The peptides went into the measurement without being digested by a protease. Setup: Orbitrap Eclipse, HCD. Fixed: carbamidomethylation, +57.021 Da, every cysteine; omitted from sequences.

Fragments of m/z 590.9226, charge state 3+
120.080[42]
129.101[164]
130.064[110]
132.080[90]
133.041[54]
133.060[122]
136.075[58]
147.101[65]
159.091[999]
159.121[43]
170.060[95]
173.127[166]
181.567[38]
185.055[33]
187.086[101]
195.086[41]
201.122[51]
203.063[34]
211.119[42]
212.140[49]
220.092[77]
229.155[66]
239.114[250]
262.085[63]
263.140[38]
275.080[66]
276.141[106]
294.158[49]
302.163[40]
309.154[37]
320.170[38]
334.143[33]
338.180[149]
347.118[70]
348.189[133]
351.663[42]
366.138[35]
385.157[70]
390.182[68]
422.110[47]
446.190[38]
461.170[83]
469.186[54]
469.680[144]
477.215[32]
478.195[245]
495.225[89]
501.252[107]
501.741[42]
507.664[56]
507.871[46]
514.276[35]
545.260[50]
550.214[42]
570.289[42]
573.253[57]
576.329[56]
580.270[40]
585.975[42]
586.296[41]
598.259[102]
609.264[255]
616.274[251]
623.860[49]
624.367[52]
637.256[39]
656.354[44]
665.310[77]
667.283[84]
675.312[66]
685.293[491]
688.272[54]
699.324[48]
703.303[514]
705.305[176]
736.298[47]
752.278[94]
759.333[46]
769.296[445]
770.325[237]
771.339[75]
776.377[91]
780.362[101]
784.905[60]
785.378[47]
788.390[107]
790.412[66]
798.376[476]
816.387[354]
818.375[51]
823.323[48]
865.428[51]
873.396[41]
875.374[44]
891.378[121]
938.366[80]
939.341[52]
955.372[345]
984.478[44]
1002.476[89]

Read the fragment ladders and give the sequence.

The precursor's neutral mass is 1769.746 Da, given m/z 590.9226 and charge 3+.

y series, C-terminal end first, starting from the mass of water plus a proton (19.018):
y1 133.060: +114.042 = N
y2 220.092: +87.032 = S
y3 348.189: +128.097 = K
y4 495.225: +147.036 = M(+15.99)
y5 609.264: +114.039 = N
y6 769.296: +160.032 = C(+57.02)
y7 955.372: +186.076 = W
MH+ minus the last y ion: 815.38 = residues left unassigned

b ladder as read from the N-terminus, with a proton (1.007) as the base:
b2 239.114: +238.107 = tentatively H + T, order unknown
b3 338.180: +99.066 = V
b4 501.252: +163.072 = Y
b5 616.274: +115.022 = D
b6 703.303: +87.029 = S
b7 816.387: +113.084 = L/I
b8 1002.476: +186.089 = W

These steps get as far as <gap 238.107>VYDSLWCNM(ox)KSN, leaving the gaps open. L stands for leucine or isoleucine, which have the same mass.

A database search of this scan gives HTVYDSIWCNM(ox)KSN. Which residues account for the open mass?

Gap 238.107 -> HT (238.107)
The peptide's calculated mass is 1769.750 Da.

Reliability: 99%
Ions assigned: 133.060 (y1), 136.075 (imm. Y), 159.091 (imm. W), 173.127 (int TV-CO), 201.122 (int TV), 203.063 (y2-NH3), 211.119 (a2), 220.092 (y2), 239.114 (b2), 262.085 (int NM(ox)), 263.140 (int VY), 275.080 (int CN), 320.170 (b3-H2O), 338.180 (b3), 347.118 (int WC), 348.189 (y3), 385.157 (y6 2+), 390.182 (int NM(ox)K), 446.190 (y7-CH4SO 2+), 469.186 (y7-H2O 2+), 469.680 (y7-NH3 2+), 477.215 (y4-H2O), 478.195 (y7 2+), 495.225 (y4), 501.252 (b4), 501.741 (b8 2+), 550.214 (int CNM(ox)K), 598.259 (b5-H2O), 609.264 (y5), 616.274 (b5), 675.312 (a6), 685.293 (b6-H2O), 703.303 (b6), 752.278 (y6-NH3), 769.296 (y6), 788.390 (a7), 798.376 (b7-H2O), 816.387 (b7), 891.378 (y7-CH4SO), 938.366 (y7-NH3), 955.372 (y7), 1002.476 (b8)